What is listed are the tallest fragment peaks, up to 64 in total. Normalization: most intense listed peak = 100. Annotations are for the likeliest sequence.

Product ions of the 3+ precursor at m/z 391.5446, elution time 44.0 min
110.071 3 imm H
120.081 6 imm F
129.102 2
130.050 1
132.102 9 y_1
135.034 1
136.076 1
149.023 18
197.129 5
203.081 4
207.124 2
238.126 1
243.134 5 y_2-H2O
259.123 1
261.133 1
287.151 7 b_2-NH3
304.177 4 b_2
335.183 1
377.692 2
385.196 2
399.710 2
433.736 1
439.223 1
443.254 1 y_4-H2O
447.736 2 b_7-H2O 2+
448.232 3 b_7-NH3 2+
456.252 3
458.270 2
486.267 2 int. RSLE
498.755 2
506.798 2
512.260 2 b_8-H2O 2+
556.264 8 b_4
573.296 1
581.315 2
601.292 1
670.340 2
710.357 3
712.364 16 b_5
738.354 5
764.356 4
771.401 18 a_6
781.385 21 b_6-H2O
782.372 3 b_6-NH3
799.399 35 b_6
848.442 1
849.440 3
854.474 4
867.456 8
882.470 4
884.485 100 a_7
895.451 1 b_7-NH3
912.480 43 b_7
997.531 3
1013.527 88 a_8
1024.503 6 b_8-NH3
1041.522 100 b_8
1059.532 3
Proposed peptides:
1. FRHDRSLEL, secure, 99%
Modified residues: none
Calculated monoisotopic mass: 1171.6098 Da
Precursor error: +1.8 ppm
Share of listed intensity explained: 83%
Backbone bonds with an ion: 6 of 8
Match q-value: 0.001
Precursor neutral mass: 1171.612 Da
Order not shown by the fragments: F1-R2, H3-D4

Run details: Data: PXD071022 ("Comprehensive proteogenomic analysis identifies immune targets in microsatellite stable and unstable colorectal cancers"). The sample was taken from Homo sapiens. Conditions of this sample: material: primary tumor tissue (colon); clinical group: colorectal adenocarcinoma; extract: HLA class I peptides (W6/32 immunoprecipitation). No protease digestion was performed before the peptides were measured. Note that the instrument was Orbitrap Ascend.